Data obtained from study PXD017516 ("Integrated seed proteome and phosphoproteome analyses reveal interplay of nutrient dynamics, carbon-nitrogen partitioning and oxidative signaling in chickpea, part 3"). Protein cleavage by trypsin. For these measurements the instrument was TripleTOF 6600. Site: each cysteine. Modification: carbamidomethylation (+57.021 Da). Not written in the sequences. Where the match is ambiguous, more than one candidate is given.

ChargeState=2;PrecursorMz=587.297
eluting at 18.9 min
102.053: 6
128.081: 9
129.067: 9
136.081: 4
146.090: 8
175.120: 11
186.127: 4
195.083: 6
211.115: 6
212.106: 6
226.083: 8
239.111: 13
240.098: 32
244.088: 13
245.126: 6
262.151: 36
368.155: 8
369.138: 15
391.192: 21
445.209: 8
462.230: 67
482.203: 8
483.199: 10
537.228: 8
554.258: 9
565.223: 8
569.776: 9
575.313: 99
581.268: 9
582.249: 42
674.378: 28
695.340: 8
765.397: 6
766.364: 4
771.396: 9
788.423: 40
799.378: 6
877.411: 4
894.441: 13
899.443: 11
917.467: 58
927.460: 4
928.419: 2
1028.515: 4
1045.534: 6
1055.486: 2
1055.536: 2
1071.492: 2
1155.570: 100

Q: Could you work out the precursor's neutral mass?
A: 1172.579 Da, calculated as (m/z − 1.00728) × 2.

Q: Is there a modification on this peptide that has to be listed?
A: No, none to report.

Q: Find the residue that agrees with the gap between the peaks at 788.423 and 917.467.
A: That is a gap of 129.044, so it matches glutamate (E) (residue mass 129.043).

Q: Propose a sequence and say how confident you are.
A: QQENVLAESR
Assignment confidence: 99%
Close rivals: none found

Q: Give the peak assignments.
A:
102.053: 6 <E immonium>
128.081: 9 <?>
129.067: 9 <?>
136.081: 4 <?>
146.090: 8 <?>
175.120: 11 <y1>
186.127: 4 <?>
195.083: 6 <?>
211.115: 6 <?>
212.106: 6 <?>
226.083: 8 <?>
239.111: 13 <b2-H2O>
240.098: 32 <b2-NH3>
244.088: 13 <?>
245.126: 6 <y2-NH3>
262.151: 36 <y2>
368.155: 8 <b3-H2O>
369.138: 15 <b3-NH3>
391.192: 21 <y3>
445.209: 8 <y4-NH3>
462.230: 67 <y4>
482.203: 8 <b4-H2O>
483.199: 10 <?>
537.228: 8 <?>
554.258: 9 <?>
565.223: 8 <?>
569.776: 9 <?>
575.313: 99 <y5>
581.268: 9 <b5-H2O>
582.249: 42 <b5-NH3>
674.378: 28 <y6>
695.340: 8 <b6-NH3>
765.397: 6 <?>
766.364: 4 <b7-NH3>
771.396: 9 <y7-NH3>
788.423: 40 <y7>
799.378: 6 <?>
877.411: 4 <?>
894.441: 13 <?>
899.443: 11 <?>
917.467: 58 <y8>
927.460: 4 <?>
928.419: 2 <?>
1028.515: 4 <?>
1045.534: 6 <y9>
1055.486: 2 <?>
1055.536: 2 <?>
1071.492: 2 <?>
1155.570: 100 <?>

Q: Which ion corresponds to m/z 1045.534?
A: The signal at m/z 1045.534 is annotated y9: the last 9 residues (QENVLAESR), charge 1+.